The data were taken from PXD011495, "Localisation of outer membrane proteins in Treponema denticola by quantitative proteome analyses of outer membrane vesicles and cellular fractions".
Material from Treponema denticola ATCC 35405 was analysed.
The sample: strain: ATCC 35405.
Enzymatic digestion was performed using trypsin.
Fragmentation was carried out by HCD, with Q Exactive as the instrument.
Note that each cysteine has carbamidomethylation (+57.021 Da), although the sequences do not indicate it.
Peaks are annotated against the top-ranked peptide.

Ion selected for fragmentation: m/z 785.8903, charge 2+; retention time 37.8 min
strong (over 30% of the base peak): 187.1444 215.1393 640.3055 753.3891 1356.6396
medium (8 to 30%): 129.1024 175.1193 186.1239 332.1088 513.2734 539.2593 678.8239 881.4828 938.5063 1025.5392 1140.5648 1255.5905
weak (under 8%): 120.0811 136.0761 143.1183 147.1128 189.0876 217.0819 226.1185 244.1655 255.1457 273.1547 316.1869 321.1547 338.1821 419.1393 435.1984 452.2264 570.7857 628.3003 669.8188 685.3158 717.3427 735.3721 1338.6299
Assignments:
175.1193 → y_1
338.1821 → y_2
452.2264 → y_3
539.2593 → y_4
640.3055 → y_5
753.3891 → y_6
881.4828 → y_7
938.5063 → y_8
1025.5392 → y_9
513.2734 → y_9 2+
1140.5648 → y_10
570.7857 → y_10 2+
1255.5905 → y_11
628.3003 → y_11 2+
1356.6396 → y_12
678.8239 → y_12 2+
735.3721 → y_13 2+
215.1393 → b_2
316.1869 → b_3
321.1547 → y_2-NH3
435.1984 → y_3-NH3
1338.6299 → y_12-H2O
669.8188 → y_12-H2O 2+
187.1444 → a_2
186.1239 → int GK
189.0876 → int TS
217.0819 → int TD
255.1457 → int SGK-H2O
273.1547 → int SGK
332.1088 → int TDD
419.1393 → int TDDS
136.0761 → imm. Y
Proposed peptides: {"TLTDDSGKITSNYR": 0.99}
Mods: none
Monoisotopic mass: 1569.7635 Da
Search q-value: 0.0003
From protein: PpiC domain-containing protein (TDE_2526, Q73JW1)
Residues: 234-247
Residues whose order the peaks leave open: none